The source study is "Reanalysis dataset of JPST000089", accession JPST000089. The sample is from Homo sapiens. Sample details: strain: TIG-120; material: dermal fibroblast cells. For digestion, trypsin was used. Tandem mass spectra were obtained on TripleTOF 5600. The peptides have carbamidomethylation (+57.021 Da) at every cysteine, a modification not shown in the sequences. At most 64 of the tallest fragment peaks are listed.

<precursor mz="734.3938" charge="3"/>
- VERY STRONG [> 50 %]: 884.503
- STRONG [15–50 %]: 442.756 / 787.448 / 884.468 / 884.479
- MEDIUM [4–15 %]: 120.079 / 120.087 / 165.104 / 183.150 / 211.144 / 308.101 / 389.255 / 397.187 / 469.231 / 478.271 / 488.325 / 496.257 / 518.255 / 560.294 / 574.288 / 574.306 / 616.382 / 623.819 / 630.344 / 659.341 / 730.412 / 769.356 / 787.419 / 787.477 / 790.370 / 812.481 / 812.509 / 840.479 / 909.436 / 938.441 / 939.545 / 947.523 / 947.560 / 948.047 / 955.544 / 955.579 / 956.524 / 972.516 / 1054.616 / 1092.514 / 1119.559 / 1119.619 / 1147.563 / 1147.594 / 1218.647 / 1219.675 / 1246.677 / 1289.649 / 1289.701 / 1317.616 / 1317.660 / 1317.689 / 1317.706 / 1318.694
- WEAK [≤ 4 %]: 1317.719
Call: FCGTFRPAPLVAPGNQVTLR
Reliability: near certain
Formula: C99H157N29O26S
Calculated mass: 2200.1575 Da
Precursor mass error: +0.9 ppm
Backbone bonds with an ion: 11 of 19
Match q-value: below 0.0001
Species: Homo sapiens
Order taken from the database: F1-C2, G3-R6, P7-A8, P9-L10, T18-R20
What each peak is:
  120.079 F immonium
  183.150 int PL-CO
  211.144 int PL
  308.101 b2
  389.255 y3
  397.187 int PGNQ
  442.756 y8^2
  469.231 b8^2
  478.271 y9^2
  488.325 y4
  496.257 int PGNQV
  574.288 b10^2
  616.382 y5
  623.819 b11^2
  659.341 b12^2
  730.412 y6
  769.356 b6
  787.448 y7
  884.503 y8
  947.523 y18^2
  955.544 y9
  1054.616 y10
  1147.563 b10
  1317.689 b12